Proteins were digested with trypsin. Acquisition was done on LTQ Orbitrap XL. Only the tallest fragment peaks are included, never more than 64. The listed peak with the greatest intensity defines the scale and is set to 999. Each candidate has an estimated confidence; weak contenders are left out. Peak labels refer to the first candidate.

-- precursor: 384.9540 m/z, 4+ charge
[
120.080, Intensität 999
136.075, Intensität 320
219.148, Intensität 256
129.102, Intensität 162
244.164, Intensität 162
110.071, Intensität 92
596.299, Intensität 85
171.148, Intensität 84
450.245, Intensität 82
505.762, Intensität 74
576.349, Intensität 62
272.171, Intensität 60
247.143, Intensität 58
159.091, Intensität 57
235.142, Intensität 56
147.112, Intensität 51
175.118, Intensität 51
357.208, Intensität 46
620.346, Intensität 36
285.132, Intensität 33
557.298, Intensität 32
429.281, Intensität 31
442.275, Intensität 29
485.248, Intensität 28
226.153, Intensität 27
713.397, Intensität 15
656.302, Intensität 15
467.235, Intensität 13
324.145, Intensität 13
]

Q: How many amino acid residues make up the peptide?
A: A total of 12 residues.

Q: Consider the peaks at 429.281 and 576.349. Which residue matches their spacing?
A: The residue matching the gap of 147.068 is phenylalanine (F), residue mass 147.068.

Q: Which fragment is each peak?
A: {"120.080": "immonium F", "136.075": "immonium Y", "219.148": "a2", "129.102": "y1-18", "244.164": "y2", "110.071": "immonium H", "596.299": "y9^2+", "450.245": "y7^2+", "505.762": "y8-18^2+", "576.349": "y5", "247.143": "b2", "159.091": "immonium W", "147.112": "y1", "357.208": "y6^2+", "285.132": "internal-HF", "429.281": "y4", "226.153": "y2-18", "324.145": "internal-WH"}

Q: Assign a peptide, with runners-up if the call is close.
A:
1) FVVYEWHFGKPK (very high, 99%)

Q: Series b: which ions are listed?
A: b2.

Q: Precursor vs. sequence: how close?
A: The calculated m/z comes out at 384.9554, for an error of -3.7 ppm.

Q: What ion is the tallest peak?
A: The peak at m/z 120.080 comes from immonium F, that is, the immonium ion of phenylalanine.